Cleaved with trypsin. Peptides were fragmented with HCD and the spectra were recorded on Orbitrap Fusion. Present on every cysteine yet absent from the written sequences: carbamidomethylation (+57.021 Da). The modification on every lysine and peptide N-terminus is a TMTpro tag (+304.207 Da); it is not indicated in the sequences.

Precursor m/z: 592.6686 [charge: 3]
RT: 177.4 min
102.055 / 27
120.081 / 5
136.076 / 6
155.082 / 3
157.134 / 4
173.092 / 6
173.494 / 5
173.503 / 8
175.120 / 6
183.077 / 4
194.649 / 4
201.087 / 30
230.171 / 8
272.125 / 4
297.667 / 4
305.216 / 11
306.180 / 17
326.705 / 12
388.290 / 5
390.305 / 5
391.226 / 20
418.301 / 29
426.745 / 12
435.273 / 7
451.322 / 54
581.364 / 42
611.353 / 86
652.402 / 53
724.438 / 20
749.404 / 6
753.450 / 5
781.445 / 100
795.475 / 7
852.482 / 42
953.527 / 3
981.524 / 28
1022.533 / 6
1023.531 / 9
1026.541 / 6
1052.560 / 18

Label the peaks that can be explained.
y1 +K (451.322), y2 +C (611.353), y2 2+ (306.180), y3 +L (724.438), y4 +A (795.475), b1 +L (418.301), b2 +Y (581.364), b3 +A (652.402), b4 +E (781.445), b5 +A (852.482), b6 +E (981.524), b7 +A (1052.560), y2-NH3 2+ (297.667), a1 (390.305), a4 (753.450), a6 (953.527), internal AE-CO (173.092), internal AE-H2O (183.077), internal AE (201.087), internal AEA (272.125), imm E (102.055), imm Y (136.076), whole tag (305.216)

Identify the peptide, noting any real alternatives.
LYAEAEALCK (99%)

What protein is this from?
BRO1 domain-containing protein BROX (Brox, Q8K2Q7), residues 280 to 289.

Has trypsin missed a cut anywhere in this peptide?
None.

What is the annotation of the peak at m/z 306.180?
Peak at m/z 306.180, assigned y2 2+: the last 2 residues (CK), charge 2+.

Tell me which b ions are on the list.
b1, b2, b3, b4, b5, b6 and b7.